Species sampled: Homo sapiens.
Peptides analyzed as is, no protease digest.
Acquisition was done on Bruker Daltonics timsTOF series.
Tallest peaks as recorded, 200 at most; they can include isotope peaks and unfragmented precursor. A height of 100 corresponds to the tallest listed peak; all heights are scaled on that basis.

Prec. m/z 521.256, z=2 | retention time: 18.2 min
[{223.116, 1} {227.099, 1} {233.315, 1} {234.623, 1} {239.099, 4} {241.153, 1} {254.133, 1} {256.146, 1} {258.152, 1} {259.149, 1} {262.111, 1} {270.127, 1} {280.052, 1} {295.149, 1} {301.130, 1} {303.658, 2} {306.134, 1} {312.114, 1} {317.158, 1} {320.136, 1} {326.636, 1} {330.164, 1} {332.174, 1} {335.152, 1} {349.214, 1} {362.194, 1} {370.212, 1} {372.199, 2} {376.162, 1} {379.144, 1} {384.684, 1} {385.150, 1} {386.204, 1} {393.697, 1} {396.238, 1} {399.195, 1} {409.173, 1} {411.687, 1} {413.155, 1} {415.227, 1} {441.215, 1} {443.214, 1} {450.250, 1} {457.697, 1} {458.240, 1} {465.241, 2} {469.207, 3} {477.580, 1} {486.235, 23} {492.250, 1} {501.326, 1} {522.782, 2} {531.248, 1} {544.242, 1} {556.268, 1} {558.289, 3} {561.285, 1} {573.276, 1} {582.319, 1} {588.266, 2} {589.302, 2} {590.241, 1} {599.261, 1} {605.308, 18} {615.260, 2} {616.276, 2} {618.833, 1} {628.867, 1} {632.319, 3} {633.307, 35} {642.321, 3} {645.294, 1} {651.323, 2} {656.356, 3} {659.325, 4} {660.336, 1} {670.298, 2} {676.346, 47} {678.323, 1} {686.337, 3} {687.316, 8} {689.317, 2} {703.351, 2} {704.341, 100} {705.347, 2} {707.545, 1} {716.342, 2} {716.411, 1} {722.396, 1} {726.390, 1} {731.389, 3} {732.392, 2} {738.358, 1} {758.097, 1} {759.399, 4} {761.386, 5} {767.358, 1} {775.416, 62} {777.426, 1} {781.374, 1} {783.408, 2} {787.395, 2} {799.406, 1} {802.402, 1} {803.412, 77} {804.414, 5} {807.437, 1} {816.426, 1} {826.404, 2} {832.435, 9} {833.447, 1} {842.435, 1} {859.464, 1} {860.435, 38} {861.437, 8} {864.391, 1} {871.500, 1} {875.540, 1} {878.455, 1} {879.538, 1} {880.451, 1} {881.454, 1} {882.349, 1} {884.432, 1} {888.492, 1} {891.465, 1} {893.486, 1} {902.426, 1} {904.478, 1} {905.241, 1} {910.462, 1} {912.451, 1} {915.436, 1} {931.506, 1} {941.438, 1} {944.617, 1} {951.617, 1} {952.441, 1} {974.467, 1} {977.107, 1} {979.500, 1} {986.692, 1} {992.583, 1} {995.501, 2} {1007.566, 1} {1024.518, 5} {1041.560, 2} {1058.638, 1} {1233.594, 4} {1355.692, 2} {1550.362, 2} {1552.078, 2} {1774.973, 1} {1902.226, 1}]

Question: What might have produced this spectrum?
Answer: TRNNFAVGY (99%)

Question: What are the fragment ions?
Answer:
ion	m/z
b4-H2O++	234.623
y2	239.099
b2	258.152
b5++	317.158
b3	372.199
NNF internal	376.162
b7-NH3++	393.697
a4	458.240
b4-NH3	469.207
b4	486.235
y5	556.268
a5	605.308
b5-NH3	616.276
b5	633.307
y6	670.298
a6	676.346
b6-H2O	686.337
b6-NH3	687.316
b6	704.341
b6 iso1	705.347
y7-NH3	767.358
a7	775.416
b7	803.412
b7 iso1	804.414
a8	832.435
a8 iso1	833.447
b8-H2O	842.435
b8	860.435
b8 iso1	861.437

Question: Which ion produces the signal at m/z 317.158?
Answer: The signal at m/z 317.158 corresponds to b5++, namely the first 5 residues (TRNNF), charge 2+.

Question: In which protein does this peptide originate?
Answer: Non-selective voltage-gated ion channel VDAC2 (VDAC2, P45880), residues 176 to 184.

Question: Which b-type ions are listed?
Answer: b2, b3, b4, b5, b6, b7 and b8.

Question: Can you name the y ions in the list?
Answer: y2, y5 and y6.